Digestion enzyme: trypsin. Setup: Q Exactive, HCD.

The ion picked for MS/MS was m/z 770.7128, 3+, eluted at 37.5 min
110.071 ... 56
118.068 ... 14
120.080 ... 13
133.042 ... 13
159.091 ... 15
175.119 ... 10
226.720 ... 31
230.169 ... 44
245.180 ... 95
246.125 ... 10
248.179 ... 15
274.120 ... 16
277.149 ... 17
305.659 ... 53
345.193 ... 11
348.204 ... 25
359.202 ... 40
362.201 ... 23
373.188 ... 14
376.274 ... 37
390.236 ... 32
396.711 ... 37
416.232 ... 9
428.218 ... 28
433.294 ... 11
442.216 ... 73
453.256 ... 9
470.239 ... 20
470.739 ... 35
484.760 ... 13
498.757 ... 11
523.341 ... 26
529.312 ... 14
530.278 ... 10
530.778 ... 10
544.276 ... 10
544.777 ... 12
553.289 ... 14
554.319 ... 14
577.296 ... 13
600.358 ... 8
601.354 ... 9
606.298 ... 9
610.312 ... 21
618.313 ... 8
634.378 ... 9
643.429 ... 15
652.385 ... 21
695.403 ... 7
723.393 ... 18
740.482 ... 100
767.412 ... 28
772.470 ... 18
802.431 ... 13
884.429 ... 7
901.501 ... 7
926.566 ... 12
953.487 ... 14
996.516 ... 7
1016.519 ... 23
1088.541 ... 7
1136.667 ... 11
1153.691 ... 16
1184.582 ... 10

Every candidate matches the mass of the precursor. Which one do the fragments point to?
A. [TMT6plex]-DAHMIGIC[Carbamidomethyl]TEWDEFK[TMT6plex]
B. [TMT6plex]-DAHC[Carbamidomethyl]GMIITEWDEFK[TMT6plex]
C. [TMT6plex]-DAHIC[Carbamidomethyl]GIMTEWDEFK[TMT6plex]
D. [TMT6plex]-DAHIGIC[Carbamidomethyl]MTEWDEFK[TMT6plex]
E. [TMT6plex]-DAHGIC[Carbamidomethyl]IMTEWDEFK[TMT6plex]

Result: E, [TMT6plex]-DAHGIC[Carbamidomethyl]IMTEWDEFK[TMT6plex].

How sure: high
Peak annotations: 376.274 [y1] | 523.341 [y2] | 652.385 [y3] | 767.412 [y4] | 953.487 [y5] | 345.193 [b1] | 416.232 [b2] | 553.289 [b3] | 277.149 [b3^2+] | 610.312 [b4] | 305.659 [b4^2+] | 723.393 [b5] | 362.201 [b5^2+] | 442.216 [b6^2+] | 996.516 [b7] | 498.757 [b7^2+] | 634.378 [y3-H2O] | 695.403 [a5] | 110.071 [imm(H)] | 120.080 [imm(F)] | 133.042 [imm(C(cam))] | 159.091 [imm(W)] | 230.169 [whole tag]
Likely also present: [TMT6plex]-DC[Carbamidomethyl]LLAVDHAIEMGIADPSR, 3+, precursor 771.39. Ions: 175.119 [y1] | 359.202 [y3] | 618.313 [b3] | 802.431 [b5] | 901.501 [b6] | 1016.519 [b7] | 1088.541 [y10]